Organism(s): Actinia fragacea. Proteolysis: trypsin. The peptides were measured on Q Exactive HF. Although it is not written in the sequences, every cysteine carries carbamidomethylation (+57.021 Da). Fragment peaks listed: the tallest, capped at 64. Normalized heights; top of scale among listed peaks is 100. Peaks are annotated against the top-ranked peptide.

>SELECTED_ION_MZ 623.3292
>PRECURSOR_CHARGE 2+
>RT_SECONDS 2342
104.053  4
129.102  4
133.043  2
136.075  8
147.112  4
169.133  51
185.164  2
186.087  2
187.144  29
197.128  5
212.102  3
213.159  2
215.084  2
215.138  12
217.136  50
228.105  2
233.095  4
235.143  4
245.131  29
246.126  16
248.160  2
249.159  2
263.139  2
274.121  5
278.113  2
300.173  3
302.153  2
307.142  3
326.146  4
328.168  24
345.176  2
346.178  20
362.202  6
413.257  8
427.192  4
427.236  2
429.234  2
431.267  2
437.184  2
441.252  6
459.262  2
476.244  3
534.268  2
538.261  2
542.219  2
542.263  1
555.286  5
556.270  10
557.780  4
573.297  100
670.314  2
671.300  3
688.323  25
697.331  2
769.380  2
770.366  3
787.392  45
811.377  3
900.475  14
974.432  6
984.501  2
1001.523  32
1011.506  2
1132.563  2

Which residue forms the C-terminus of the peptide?
It is lysine (K).

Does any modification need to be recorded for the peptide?
No, none to report.

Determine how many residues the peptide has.
A total of 11 residues.

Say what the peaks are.
147.11 y1 +K | 248.16 y2 +T | 362.20 y3 +N | 476.24 y4 +N | 573.30 y5 +P | 688.32 y6 +D | 787.39 y7 +V | 900.48 y8 +I | 1001.52 y9 +T | 1132.56 y10 +M | 245.13 b2 +LM | 346.18 b3 +T | 459.26 b4 +I | 129.10 y1-18 | 345.18 y3-17 | 555.29 y5-18 | 556.27 y5-17 | 670.31 y6-18 | 671.30 y6-17 | 769.38 y7-18 | 770.37 y7-17 | 984.50 y9-17 | 557.78 y10-18^2 | 328.17 b3-18 | 441.25 b4-18 | 217.14 a2 | 431.27 a4 | 185.16 internal-IV-28 | 187.14 internal-TI-28 | 197.13 internal-TI-18 | 212.10 internal-PN | 213.16 internal-IV | 215.08 internal-MT-18 | 215.14 internal-TI | 233.10 internal-MT | 326.15 internal-PNN | 427.19 internal-PNNT | 429.23 internal-TIVD | 104.05 imm(M)

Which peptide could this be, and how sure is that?
LMTIVDPNNTK - 0.99

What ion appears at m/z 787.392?
The ion observed at m/z 787.392 is y7. It represents the last 7 residues (VDPNNTK), charge 1+.